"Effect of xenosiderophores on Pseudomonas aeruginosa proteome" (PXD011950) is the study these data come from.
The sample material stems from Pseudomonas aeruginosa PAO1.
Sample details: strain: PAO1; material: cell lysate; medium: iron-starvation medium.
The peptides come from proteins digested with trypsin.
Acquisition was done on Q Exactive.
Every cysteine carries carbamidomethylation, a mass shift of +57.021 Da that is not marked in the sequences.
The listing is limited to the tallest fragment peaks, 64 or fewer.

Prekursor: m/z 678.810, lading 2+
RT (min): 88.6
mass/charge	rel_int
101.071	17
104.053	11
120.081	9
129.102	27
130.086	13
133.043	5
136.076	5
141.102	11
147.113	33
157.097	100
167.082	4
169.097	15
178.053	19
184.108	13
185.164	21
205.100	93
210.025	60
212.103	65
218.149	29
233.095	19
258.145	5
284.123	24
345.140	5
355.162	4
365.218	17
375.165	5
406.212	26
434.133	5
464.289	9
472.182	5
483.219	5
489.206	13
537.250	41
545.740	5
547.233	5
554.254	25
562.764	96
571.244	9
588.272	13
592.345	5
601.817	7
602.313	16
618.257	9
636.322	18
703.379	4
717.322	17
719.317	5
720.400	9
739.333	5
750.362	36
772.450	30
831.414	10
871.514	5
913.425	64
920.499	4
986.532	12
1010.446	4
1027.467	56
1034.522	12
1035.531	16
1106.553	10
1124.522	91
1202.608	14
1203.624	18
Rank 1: TMPNYNVMGMAK [very strong, 99%]
Modified residues: none
Formula: C57H93N15O17S3
Share of listed intensity explained: 59%
Cleavages seen: 9 of 11
Protein: Enoyl-[acyl-carrier-protein] reductase [NADH] FabI (fabI, Q9ZFE4)
Residues: 155-166
Measured neutral mass: 1355.605 Da
Explained peaks:
imm. M	104.053
y(1)-H2O	129.102
y(1)-NH3	130.086
imm. Y	136.076
y(1)	147.113
int(PN-CO)	184.108
a(2)	205.100
int(PN)	212.103
y(2)	218.149
b(2)	233.095
int(PNY)	375.165
y(4)	406.212
int(PNYN)	489.206
y(5)	537.250
y(10)-NH3 2+	554.254
y(10) 2+	562.764
int(PNYNV)	588.272
y(6)	636.322
int(PNYNVM)	719.317
y(7)	750.362
y(8)	913.425
y(9)-NH3	1010.446
y(9)	1027.467
y(10)	1124.522
Likely also present: IVCSGEALPADAQQQVFAK [z=3] - y(3) 365.218, y(4) 464.289, y(5) 592.345, b(7) 717.322, y(6) 720.400, y(9) 1034.522, y(11) 1202.608